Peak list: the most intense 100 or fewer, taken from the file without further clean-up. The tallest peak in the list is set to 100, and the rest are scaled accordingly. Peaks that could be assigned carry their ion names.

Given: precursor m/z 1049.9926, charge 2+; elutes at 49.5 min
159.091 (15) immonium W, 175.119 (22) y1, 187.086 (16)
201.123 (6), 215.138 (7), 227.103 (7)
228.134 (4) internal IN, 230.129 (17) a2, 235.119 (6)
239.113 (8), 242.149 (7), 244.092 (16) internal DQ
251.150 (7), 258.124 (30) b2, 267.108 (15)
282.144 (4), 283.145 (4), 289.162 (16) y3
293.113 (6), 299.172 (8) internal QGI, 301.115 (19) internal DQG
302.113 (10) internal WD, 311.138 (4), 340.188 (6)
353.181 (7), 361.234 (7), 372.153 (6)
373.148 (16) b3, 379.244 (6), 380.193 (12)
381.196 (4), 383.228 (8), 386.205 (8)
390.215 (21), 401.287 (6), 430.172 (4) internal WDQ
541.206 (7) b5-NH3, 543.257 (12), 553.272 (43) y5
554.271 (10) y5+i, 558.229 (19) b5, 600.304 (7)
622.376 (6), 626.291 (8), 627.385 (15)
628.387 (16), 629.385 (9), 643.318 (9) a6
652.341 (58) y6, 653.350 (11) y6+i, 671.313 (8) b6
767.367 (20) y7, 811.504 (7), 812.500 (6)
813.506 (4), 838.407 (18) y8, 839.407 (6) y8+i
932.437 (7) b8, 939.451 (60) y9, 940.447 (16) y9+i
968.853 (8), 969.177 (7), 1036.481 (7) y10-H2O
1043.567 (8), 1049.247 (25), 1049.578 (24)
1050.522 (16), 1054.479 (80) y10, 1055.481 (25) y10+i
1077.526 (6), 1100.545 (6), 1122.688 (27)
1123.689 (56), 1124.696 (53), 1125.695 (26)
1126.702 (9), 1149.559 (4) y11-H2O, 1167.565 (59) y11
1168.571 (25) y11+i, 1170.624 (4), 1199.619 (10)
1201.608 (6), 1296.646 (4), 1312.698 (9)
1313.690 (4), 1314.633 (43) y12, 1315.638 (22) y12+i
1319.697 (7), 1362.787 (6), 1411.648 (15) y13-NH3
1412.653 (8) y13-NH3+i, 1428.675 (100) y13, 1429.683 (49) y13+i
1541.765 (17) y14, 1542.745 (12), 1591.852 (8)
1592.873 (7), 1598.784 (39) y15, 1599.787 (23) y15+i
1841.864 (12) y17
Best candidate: AWDQGINFIDTADVYTGGR (almost certain)
Modified residues: none
Elemental formula: C93H135N25O31
Theoretical neutral mass: 2097.9756 Da
Precursor mass error: -2.4 ppm
Explained intensity: 61%
Bonds covered: 15 of 18
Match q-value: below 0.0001
Measured neutral mass: 2097.971 Da

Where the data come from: The enzyme used for digestion was trypsin. For these measurements the instrument was Q Exactive.